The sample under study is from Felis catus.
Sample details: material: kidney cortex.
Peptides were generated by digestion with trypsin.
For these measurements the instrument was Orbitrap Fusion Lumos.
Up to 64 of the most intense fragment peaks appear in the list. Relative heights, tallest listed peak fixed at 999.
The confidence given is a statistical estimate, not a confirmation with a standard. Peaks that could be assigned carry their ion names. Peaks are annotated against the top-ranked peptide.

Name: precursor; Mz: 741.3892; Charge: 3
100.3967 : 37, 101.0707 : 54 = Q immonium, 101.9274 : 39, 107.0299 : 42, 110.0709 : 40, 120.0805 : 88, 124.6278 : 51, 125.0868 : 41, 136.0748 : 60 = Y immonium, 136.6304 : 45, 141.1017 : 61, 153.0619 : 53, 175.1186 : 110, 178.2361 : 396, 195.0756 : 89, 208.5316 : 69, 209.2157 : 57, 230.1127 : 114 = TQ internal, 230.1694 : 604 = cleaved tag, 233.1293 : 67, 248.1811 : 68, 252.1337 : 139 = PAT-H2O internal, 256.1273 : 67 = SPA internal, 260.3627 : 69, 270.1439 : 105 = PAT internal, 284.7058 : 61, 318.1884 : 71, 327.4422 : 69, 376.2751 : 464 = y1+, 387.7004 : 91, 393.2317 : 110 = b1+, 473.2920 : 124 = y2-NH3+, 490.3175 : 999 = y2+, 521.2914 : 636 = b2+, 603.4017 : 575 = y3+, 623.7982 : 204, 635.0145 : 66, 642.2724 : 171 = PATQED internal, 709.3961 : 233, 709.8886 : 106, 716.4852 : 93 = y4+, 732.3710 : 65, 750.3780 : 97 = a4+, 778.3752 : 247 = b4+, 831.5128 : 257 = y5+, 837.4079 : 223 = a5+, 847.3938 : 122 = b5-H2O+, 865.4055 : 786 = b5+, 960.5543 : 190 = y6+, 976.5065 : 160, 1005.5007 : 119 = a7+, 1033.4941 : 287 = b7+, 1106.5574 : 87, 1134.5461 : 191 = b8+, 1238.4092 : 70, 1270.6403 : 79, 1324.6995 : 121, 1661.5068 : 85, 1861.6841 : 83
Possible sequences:
1. (tmt)-YQPC(cam)SPATQEDLINK(tmt)	99%
PTMs: a TMT 6/10/11-plex tag on the N-terminus, carbamidomethylation on C4 and a TMT 6/10/11-plex tag on K15
Molecular formula: C91[13C]8H158N22[15N]2O31S
Calculated monoisotopic mass: 2221.1455 Da
Error: +0.1 ppm
Matched intensity: 69%
Bond coverage: 12 of 14
Protein: Elongation factor G, mitochondrial (GFM1, A0ABI7WXX5)
Species: Felis catus
Measured neutral mass: 2221.146 Da
Stretches of unproven order: P3-C4, P6-A7